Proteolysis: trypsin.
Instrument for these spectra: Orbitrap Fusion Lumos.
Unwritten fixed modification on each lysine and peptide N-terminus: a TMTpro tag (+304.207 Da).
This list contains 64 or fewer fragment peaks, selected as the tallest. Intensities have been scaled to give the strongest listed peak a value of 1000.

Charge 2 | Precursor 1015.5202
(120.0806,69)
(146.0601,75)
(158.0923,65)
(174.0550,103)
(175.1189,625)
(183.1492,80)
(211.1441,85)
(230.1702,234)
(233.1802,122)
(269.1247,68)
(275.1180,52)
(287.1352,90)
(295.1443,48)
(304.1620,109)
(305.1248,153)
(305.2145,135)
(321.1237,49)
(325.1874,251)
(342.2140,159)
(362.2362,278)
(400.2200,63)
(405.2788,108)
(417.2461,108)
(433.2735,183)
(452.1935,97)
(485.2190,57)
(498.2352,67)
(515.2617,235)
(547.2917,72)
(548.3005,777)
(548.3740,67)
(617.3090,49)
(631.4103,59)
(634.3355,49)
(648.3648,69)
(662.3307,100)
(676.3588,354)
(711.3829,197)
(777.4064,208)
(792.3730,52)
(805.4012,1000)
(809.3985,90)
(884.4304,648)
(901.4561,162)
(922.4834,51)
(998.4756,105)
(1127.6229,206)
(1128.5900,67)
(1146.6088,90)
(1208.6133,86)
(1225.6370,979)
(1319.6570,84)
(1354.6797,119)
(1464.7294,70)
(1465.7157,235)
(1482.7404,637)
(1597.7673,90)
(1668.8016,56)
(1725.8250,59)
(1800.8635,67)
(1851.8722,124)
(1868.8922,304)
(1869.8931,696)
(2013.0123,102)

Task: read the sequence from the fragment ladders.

Neutral mass 2029.026 Da (precursor m/z 1015.5202, 2+).

For the y series, read from the C-terminus and start from water plus a proton (19.018):
y1 175.1189: +156.1011 = R
y2 304.1620: +129.0431 = E
y3 417.2461: +113.0841 = L/I
y5 711.3829: +294.1368 = perhaps F + F
y6 901.4561: +190.0732 = W(+3.99)
y8 1128.5900: +227.1339 = tentatively A + R, or L/I + N, or Q + V, order unknown
y9 1225.6370: +97.0470 = P
y10 1354.6797: +129.0427 = E
y11 1482.7404: +128.0607 = Q
y12 1597.7673: +115.0269 = D
y13 1668.8016: +71.0343 = A
Final y -> MH+: 361.23 = G with the terminal +304.21

b ions in order from the N-terminus, measured from a proton (1.007):
b1 362.2362: +361.2289 = G with the terminal +304.21
b2 433.2735: +71.0373 = A
b3 548.3005: +115.0270 = D
b4 676.3588: +128.0583 = Q
b5 805.4012: +129.0424 = E
b? 1319.6570: +514.2558 = residues not identified by this step

The steps fix GADQEP{227.1339}W[Trp->Kynurenin]{294.1368}LER, where a mass stands for residues that they leave open. Mass does not tell L from I, so L stands for either.

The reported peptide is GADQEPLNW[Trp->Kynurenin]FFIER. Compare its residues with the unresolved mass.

227.1339 Da is LN, whose residues add up to 227.127.
294.1368 Da is FF, whose residues add up to 294.137.
Total: 2029.023 Da calculated, 2029.026 Da from the precursor.

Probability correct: 90%
Assigned peaks: b5 at 805.4012; y9 at 1225.6370; b3 at 548.3005; y11 at 1482.7404; y1 at 175.1189; b4 at 676.3588; b1 at 362.2362; internal PLN at 325.1874; internal PLNW[Trp->Kynurenin] at 515.2617; y11-NH3 at 1465.7157; a5 at 777.4064; y5 at 711.3829; b2 at 433.2735; y6 at 901.4561; internal NW[Trp->Kynurenin] at 305.1248; intact tag at 305.2145; y10 at 1354.6797; y2 at 304.1620; y3 at 417.2461; a2 at 405.2788; y7-NH3 at 998.4756; internal PLNW[Trp->Kynurenin]F at 662.3307; internal NW[Trp->Kynurenin]F at 452.1935; y2-NH3 at 287.1352; y12 at 1597.7673; internal PLNW[Trp->Kynurenin]FF at 809.3985; y9-NH3 at 1208.6133; internal PL at 211.1441; b9 at 1319.6570; internal PL-CO at 183.1492; y4-NH3 at 547.2917; y11-H2O at 1464.7294; a4 at 648.3648; imm F at 120.0806; y8 at 1128.5900; y1-NH3 at 158.0923; y3-NH3 at 400.2200; internal W[Trp->Kynurenin]FF at 485.2190; y13 at 1668.8016; internal FF at 295.1443